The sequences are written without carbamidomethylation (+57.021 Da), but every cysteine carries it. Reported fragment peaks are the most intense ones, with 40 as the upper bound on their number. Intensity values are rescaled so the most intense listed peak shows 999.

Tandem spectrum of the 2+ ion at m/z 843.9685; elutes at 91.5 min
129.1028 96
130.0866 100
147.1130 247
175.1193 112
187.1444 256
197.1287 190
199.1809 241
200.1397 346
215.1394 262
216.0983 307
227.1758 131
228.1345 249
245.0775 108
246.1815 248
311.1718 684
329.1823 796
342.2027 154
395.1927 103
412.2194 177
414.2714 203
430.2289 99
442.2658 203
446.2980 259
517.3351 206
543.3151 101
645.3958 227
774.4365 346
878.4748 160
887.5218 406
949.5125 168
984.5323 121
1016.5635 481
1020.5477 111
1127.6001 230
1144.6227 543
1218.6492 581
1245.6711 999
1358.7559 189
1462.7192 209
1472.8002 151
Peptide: ITNLTQQ[Deamidated]LEQASIVK
Reliability: almost certain
Other contenders: n/a
PTMs: deamidation on Q7; Monoisotopic mass: 1685.9200 Da; Error: +1.5 ppm; Intensity explained: 78%; Protein: Desmoplakin (DSP, P15924); Taxon: Homo sapiens; Precursor neutral mass: 1685.922 Da
Fragment assignments: 129.1028 = y1-H2O | 130.0866 = y1-NH3 | 147.1130 = y1 | 187.1444 = a2 | 197.1287 = b2-H2O | 200.1397 = internal-NL-CO | 215.1394 = b2 | 216.0983 = internal-TN | 228.1345 = internal-NL | 246.1815 = y2 | 311.1718 = b3-H2O | 329.1823 = b3 | 414.2714 = a4 | 430.2289 = internal-TNLT | 442.2658 = b4 | 446.2980 = y4 | 517.3351 = y5 | 543.3151 = b5 | 645.3958 = y6 | 774.4365 = y7 | 887.5218 = y8 | 1016.5635 = y9 | 1127.6001 = y10-NH3 | 1144.6227 = y10 | 1245.6711 = y11 | 1358.7559 = y12 | 1472.8002 = y13

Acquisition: Sample source (organism): Homo sapiens. Sample conditions: material: saliva; clinical group: healthy; fraction: 7. The digestion used trypsin. Fragmentation technique: HCD.